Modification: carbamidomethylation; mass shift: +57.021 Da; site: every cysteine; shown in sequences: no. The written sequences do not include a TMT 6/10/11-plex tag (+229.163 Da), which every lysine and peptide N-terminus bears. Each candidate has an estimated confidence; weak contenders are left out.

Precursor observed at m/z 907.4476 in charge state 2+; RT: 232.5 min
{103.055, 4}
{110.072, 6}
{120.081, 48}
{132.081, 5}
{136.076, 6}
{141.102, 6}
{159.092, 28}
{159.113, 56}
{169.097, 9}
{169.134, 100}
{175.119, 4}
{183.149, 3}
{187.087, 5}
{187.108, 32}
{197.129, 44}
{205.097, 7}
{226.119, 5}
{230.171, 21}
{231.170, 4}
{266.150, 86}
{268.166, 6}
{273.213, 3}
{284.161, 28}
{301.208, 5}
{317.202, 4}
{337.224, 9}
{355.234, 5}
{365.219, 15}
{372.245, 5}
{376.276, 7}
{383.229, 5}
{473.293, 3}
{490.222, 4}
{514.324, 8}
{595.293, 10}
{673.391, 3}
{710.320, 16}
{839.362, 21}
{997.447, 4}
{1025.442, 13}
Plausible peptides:
* SYDDEWFGAPVSVL (prob. 90%)
Calculated mass: 1812.8773 Da
Share of listed intensity explained: 48%
Bonds covered: 7 of 13
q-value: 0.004
Observed mass: 1812.881 Da
Marked peaks:
231.170,y2
514.324,y5
317.202,b1
595.293,b3
710.320,b4
839.362,b5
1025.442,b6
997.447,a6
226.119,internal GAP
266.150,internal PVS-H2O
268.166,internal APV
284.161,internal PVS
383.229,internal PVSV
120.081,imm(F)
136.076,imm(Y)
159.092,imm(W)
230.171,intact tag

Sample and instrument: The sample material stems from Emiliania huxleyi. Digest: trypsin. Fragmentation by HCD; spectra measured on Q Exactive HF.